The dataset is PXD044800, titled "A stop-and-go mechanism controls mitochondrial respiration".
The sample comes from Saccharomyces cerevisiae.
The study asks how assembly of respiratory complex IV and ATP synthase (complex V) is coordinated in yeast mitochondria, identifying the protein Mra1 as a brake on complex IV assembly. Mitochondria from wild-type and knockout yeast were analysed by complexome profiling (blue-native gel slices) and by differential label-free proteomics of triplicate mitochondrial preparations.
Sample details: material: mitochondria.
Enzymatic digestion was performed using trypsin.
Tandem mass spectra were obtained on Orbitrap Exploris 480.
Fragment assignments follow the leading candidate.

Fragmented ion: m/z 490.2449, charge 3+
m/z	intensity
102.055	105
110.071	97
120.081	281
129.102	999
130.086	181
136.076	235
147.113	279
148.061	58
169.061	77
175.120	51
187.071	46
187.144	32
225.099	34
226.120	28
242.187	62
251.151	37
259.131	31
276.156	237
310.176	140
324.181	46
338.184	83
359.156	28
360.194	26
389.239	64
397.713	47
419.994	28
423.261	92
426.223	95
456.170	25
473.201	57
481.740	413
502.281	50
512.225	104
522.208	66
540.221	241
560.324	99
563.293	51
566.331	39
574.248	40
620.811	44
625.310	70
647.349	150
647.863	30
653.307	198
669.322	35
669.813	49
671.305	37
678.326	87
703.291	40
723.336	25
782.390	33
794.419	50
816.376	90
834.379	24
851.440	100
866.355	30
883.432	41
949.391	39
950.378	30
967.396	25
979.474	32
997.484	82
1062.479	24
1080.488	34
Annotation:
148.061 y1+
276.156 y2+
389.239 y3+
782.390 y6+
883.432 y7+
997.484 y8+
563.293 y9++
620.811 y10++
678.326 y11++
816.376 b7+
1080.488 b9+
259.131 y2-NH3+
979.474 y8-H2O+
669.813 y11-NH3++
669.322 b6-H2O+
1062.479 b9-H2O+
359.156 int N(deam)DK
473.201 int N(deam)DKN
102.055 immonium E
136.076 immonium Y
Hits:
#1 IN(deam)DKNTEYTLKE: very high
Modified residues: deamidation on N2 | Precursor error: +2.4 ppm | Explained intensity: 23% | Bond coverage: 10 of 11 | Observed mass: 1467.713 Da | Residues the ladder does not order: Y8-T9